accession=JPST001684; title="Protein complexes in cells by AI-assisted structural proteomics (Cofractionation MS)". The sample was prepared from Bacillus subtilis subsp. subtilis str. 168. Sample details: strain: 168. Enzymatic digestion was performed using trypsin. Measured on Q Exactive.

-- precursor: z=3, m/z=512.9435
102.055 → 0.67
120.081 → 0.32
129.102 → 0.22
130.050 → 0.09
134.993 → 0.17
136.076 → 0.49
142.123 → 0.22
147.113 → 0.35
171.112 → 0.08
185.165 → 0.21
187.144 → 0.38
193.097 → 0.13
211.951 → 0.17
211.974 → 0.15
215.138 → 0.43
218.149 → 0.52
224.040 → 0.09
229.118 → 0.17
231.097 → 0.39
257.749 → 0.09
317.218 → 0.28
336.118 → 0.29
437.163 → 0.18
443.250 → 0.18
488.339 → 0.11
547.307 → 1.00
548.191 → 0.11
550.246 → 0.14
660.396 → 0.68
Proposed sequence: LTGYDVEVITEVAK, probability 99%
PTMs: none | Elemental formula: C69H113N15O24 | Theoretical neutral mass: 1535.8083 Da | Precursor mass error: +0.2 ppm | Cleavages seen: 7 of 13 | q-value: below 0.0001 | Organism: Bacillus subtilis | Order taken from the database: L1-T2, G3-D5, V6-V8, T10-E11
Annotation:
y1	147.113
y2	218.149
y3	317.218
y5	547.307
y6	660.396
b2	215.138
b5	550.246
y1-18	129.102
a2	187.144
int. VA	171.112
int. VE	229.118
int. TE	231.097
int. GYD	336.118
int. TGYD	437.163
int. EVIT	443.250
imm(E)	102.055
imm(Y)	136.076